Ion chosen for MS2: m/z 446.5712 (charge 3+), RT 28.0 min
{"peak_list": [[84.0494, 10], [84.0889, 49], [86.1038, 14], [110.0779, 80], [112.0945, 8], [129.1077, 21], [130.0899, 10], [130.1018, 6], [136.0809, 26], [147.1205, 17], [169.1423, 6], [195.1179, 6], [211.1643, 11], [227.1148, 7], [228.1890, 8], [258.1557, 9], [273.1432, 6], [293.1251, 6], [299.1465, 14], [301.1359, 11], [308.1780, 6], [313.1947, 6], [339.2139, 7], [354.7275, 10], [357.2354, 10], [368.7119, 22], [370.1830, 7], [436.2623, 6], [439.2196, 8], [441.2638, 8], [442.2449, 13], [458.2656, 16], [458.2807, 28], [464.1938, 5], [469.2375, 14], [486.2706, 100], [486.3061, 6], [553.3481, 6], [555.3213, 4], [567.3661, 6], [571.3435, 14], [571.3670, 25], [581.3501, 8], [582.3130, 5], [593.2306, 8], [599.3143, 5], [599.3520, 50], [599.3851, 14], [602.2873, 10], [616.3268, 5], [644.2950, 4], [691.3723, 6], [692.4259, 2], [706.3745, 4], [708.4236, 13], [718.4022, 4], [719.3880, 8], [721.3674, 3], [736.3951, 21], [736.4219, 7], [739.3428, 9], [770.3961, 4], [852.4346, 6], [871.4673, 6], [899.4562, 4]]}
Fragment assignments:
y3+: 439.2196
y4+: 602.2873
y5+: 739.3428
y5++: 370.1830
y6+: 852.4346
b4+: 486.2706
b5+: 599.3520
b6+: 736.4219
b6++: 368.7119
b7+: 899.4562
b3-H2O+: 339.2139
b4-NH3+: 469.2375
b5-H2O+: 581.3501
b5-NH3+: 582.3130
b6-H2O+: 718.4022
b6-NH3+: 719.3880
a6+: 708.4236
int. HYY: 464.1938
Peptide candidates:
  RVTELHYYEK (prob. 90%)
Mass error: +10.6 ppm; Intensity explained: 33%; Backbone bonds with an ion: 4 of 9; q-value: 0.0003; Protein match: 4-hydroxy-tetrahydrodipicolinate synthase (dapA, O25657); Protein's organism: Helicobacter pylori; Neutral mass: 1336.692 Da

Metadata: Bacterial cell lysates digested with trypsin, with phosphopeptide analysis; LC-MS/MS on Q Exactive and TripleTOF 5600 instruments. Conditions of this sample: organism: Helicobacter pylori. Enzyme used for proteolysis: trypsin.